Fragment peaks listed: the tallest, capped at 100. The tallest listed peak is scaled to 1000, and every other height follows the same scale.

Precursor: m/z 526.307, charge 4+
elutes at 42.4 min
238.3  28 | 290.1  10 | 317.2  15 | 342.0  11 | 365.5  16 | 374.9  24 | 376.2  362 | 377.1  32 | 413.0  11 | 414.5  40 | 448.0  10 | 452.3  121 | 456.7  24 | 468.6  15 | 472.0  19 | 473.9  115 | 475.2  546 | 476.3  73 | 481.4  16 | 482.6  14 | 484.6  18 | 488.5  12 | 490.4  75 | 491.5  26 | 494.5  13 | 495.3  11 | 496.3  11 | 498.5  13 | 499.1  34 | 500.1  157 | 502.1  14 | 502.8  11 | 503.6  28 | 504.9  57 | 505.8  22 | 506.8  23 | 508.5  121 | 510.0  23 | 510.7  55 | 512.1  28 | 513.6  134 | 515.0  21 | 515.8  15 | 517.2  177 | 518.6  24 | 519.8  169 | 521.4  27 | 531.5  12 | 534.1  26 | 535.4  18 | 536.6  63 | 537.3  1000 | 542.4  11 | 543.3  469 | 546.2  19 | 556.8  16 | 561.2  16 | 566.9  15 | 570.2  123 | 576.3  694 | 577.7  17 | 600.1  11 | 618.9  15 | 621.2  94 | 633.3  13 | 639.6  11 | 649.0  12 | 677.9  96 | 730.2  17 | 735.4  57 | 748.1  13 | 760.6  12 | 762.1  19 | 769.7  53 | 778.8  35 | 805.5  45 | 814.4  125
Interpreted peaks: 475.2 -> y2 | 543.3 -> b4 | 376.2 -> y1 | 814.4 -> b12²⁺ | 677.9 -> b9²⁺ | 621.2 -> b8²⁺ | 476.3 -> y2 isotope | 735.4 -> b10²⁺ | 778.8 -> b11²⁺ | 377.1 -> y1 isotope
Sequences that fit:
- [TMT6plex]-AGNAPK[TMT6plex]DEIDSAVK[TMT6plex] (prob. 99%)
PTMs: a TMT 6/10/11-plex tag on the N-terminus, a TMT 6/10/11-plex tag on K6 and a TMT 6/10/11-plex tag on K14
Molecular formula: C83[13C]12H159N20[15N]3O29
Calculated mass: 2101.1988 Da
Explained intensity: 32%
Protein: Tryptophan--tRNA ligase, cytoplasmic (Wars1, P32921)
Location: 32-45
Protein's organism: Mus musculus
Precursor neutral mass: 2101.199 Da
Order not shown by the fragments: A1-A4, P5-E8

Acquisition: The material is from Mus musculus. Enzyme used for proteolysis: trypsin. Dissociation method: CID. MS2 resolution: low (0.5 m/z tolerance).